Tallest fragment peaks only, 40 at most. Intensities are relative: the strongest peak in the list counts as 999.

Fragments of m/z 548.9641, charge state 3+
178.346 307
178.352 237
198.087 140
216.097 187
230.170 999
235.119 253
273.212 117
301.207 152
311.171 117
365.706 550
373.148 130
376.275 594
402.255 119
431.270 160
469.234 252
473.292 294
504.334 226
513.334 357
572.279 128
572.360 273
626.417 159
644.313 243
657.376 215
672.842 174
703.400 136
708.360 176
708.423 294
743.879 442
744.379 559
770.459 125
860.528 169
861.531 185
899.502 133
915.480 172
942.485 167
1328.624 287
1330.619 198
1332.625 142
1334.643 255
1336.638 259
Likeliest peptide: (+229.16)-ATAVMPDGQFK(+229.16) plus a sodium ion in place of a proton (+21.982 Da), site not determined
Posterior probability: 90%
Peak assignments: 376.275 = y1, 708.423 = y4, 942.485 = y6, 672.842 = y10++, 301.207 = b1, 402.255 = b2, 473.292 = b3, 572.360 = b4, 703.400 = b5, 273.212 = a1, 230.170 = whole tag

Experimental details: Species listed for the study: Homo sapiens and Mus musculus. Proteins were digested with trypsin. Precursors were fragmented using HCD; instrument: LTQ Orbitrap.